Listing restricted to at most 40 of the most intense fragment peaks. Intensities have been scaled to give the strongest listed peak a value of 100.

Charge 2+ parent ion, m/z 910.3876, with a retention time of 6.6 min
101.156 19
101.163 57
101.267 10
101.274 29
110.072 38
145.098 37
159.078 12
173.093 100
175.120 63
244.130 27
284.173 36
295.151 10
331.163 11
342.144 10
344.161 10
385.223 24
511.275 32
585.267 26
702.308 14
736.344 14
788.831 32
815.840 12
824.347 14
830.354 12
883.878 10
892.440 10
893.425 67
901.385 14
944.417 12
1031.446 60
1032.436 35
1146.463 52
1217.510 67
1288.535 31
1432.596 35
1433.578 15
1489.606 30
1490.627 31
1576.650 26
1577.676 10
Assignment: TAASGGSAADSNQDSDTHK [99%]
Modifications: none; Calculated monoisotopic mass: 1818.7616 Da; Intensity explained: 63%; Bond coverage: 13 of 18; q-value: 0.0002; Source protein: Uncharacterized protein (D9Q98_002023, A0A9D4TW23); Species: Chlorella vulgaris; Observed mass: 1818.761 Da; Residues the ladder does not order: T1-A2, G6-S7, D14-D16, H18-K19
Assignments: 284.173 y2 | 385.223 y3 | 702.308 y6 | 830.354 y7 | 944.417 y8 | 1031.446 y9 | 1146.463 y10 | 1217.510 y11 | 1288.535 y12 | 1432.596 y14 | 1489.606 y15 | 1576.650 y16 | 788.831 y16++ | 824.347 y17++ | 173.093 b2 | 244.130 b3 | 331.163 b4 | 815.840 y17-NH3++ | 585.267 b8-H2O | 145.098 a2 | 901.385 parent-H2O++ | 159.078 AS internal | 110.072 imm H

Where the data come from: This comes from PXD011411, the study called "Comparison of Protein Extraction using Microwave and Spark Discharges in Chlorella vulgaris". The sample material stems from Chlorella vulgaris. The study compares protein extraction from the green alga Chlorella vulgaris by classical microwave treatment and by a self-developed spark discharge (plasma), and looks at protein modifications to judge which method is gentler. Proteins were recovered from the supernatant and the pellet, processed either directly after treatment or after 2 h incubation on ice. Recorded for this sample: material: whole cells; treatment: spark discharge; extract: pellet; time: directly processed. Protease used: trypsin. Instrument and fragmentation method: Q Exactive, HCD.